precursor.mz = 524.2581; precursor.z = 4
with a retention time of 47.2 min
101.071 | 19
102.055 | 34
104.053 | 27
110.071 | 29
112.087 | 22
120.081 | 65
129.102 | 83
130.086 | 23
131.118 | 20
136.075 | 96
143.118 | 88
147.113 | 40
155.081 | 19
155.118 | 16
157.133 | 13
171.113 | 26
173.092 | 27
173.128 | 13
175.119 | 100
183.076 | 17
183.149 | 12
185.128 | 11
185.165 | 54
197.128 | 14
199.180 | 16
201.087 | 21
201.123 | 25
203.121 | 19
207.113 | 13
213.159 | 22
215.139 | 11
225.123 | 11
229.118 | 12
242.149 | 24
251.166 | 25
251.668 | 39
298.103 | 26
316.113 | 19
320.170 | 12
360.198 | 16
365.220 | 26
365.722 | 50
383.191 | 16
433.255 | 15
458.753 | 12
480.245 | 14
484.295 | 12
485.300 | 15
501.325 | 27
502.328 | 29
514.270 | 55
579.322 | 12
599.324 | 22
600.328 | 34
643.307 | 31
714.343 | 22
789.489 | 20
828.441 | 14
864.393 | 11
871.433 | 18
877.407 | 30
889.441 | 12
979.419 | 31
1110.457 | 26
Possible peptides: {"QKAEMALLVMDEEEDSKK": 0.60}
Precursor neutral mass: 2093.003 Da
Interpreted peaks:
a1 101.071
E immonium 102.055
M immonium 104.053
b2-H2O^2 120.081
y1-H2O 129.102
y1-NH3 130.086
y1 147.113
y7 864.393
y8 979.419
y9 1110.457

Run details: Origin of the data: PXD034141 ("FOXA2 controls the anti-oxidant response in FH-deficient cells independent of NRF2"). The sample material stems from Mus musculus. Recorded for this sample: strain: Fh1-/- clone 1 cell line; material: cells; genotype: Fh1 knockout; time: 48 hours culture; extract: RIME immunoprecipitation, on-bead tryptic digest. Protease for the digest: trypsin. Fragment spectra were generated by HCD and measured on Q Exactive HF.